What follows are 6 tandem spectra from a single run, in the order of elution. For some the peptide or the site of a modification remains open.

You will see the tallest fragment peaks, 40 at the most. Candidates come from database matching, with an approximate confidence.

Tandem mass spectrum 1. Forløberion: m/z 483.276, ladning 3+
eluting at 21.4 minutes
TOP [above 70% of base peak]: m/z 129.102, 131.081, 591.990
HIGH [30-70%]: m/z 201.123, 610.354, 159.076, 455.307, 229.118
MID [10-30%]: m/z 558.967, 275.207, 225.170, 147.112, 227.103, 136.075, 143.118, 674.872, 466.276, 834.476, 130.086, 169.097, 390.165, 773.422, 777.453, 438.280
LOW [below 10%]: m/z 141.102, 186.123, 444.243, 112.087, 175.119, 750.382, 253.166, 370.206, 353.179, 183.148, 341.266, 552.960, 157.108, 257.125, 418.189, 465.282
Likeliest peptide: VEASK(+57.02)VPEYIKK (0.15) or VEASKVPE(+57.02)YIKK (0.15) or anything else (0.70)
The doubt is over which residue is modified.
Labelled peaks for the first candidate:
mz,ion
147.112,y1
275.207,y2
777.453,y6
610.354,y10^2
674.872,y11^2
229.118,b2
129.102,y1-H2O
130.086,y1-NH3
201.123,a2
390.165,PEY internal
136.075,imm Y

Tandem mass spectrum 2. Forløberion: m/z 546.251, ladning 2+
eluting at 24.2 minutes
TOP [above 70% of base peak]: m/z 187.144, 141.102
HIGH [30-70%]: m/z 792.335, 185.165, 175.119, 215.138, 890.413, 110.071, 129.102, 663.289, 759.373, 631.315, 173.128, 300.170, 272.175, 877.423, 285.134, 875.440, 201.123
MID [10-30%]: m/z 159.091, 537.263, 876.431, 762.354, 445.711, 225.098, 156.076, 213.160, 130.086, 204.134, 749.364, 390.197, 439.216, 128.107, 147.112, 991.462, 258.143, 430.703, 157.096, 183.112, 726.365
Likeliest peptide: LWEDSAGE(+57.02)K (0.55) or LWED(+57.02)SAGEK (0.10) or anything else (0.35)
The doubt is over which residue is modified.
Labelled peaks for the first candidate:
mz,ion
147.112,y1
390.197,y3
663.289,y6
792.335,y7
300.170,b2
129.102,y1-H2O
130.086,y1-NH3
272.175,a2
159.091,imm W

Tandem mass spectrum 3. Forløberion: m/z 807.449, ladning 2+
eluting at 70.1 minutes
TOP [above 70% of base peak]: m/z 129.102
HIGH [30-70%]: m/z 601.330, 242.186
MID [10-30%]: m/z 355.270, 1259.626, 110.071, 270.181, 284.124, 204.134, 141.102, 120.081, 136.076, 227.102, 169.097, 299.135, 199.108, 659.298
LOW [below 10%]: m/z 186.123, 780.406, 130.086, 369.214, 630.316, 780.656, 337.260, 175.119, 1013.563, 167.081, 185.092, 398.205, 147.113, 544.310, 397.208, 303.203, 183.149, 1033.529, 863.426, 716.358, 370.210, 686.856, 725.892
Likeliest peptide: no reliable match

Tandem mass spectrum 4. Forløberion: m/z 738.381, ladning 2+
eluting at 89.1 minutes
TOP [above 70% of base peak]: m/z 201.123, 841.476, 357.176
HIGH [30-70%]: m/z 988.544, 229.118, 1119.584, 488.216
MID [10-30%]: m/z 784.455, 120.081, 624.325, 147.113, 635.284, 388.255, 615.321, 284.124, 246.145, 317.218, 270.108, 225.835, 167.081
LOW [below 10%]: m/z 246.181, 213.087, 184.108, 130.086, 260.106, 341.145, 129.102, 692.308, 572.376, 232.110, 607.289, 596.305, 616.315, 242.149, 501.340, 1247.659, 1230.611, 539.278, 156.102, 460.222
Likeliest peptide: DIQMFGPDALAAVK (0.99)
Matched intensity: 92% | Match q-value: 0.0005 | From protein: AT-rich interactive domain-containing protein 2 (ARID2, Q68CP9) | Order not shown by the fragments: D1-I2, P7-D8
Labelled peaks:
mz,ion
147.113,y1
246.181,y2
317.218,y3
388.255,y4
501.340,y5
572.376,y6
784.455,y8
841.476,y9
988.544,y10
1119.584,y11
624.325,y12^2
229.118,b2
357.176,b3
488.216,b4
635.284,b5
692.308,b6
129.102,y1-H2O
130.086,y1-NH3
1230.611,y12-NH3
615.321,y12-H2O^2
201.123,a2
460.222,a4
607.289,a5
213.087,PD internal
232.110,QM-CO internal
242.149,IQ internal
260.106,QM internal
270.108,GPD internal
284.124,PDA internal
341.145,GPDA internal
539.278,PDALAA internal
120.081,imm F

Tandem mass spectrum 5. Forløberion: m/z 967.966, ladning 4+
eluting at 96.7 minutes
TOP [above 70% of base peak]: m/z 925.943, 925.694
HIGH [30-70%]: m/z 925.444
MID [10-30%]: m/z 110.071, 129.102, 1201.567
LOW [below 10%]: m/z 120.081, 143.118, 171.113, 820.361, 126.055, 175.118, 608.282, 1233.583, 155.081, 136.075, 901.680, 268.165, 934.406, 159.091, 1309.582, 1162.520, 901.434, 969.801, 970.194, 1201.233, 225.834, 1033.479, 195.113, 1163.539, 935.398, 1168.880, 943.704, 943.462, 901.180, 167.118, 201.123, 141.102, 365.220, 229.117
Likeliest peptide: VAPPPGIVEIDSEKFAC(+57.02)QWLNAHFEVNPDC(+57.02)SVSR (0.90)
Matched intensity: 84% | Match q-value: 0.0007 | From protein: AT-rich interactive domain-containing protein 2 (ARID2, Q68CP9) | Order not shown by the fragments: V1-A2, P5-H23, P28-D29, C30-S33
Labelled peaks:
mz,ion
175.118,y1
608.282,y5
820.361,y7
934.406,y8
1033.479,y9
1162.520,y10
1309.582,y11
1168.880,y30^3
1201.233,y31^3
901.180,y31^4
1233.583,y32^3
925.444,y32^4
171.113,b2
268.165,b3
365.220,b4
143.118,a2
110.071,imm H
120.081,imm F
159.091,imm W
901.434,y31^4+i
901.680,y31^4+2i
925.694,y32^4+i
925.943,y32^4+2i
1201.567,y31^3+i

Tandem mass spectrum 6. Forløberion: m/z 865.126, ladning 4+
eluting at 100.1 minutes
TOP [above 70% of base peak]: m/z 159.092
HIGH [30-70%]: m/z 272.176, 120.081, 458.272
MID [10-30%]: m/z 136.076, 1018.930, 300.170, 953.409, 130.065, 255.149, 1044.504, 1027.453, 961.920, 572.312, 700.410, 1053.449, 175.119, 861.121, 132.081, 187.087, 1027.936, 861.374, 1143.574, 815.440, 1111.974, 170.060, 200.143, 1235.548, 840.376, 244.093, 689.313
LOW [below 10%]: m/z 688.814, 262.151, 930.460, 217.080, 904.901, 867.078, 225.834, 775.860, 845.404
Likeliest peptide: unidentified

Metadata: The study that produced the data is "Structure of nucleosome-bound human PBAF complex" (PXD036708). The sample under study is from Homo sapiens. Conditions of this sample: strain: Expi293F; material: purified recombinant PBAF complex bound to acetylated nucleosome; treatment: DSS cross-linking with ADP-BeF3. The proteins had been digested by trypsin. Fragment spectra were generated by HCD and measured on Q Exactive.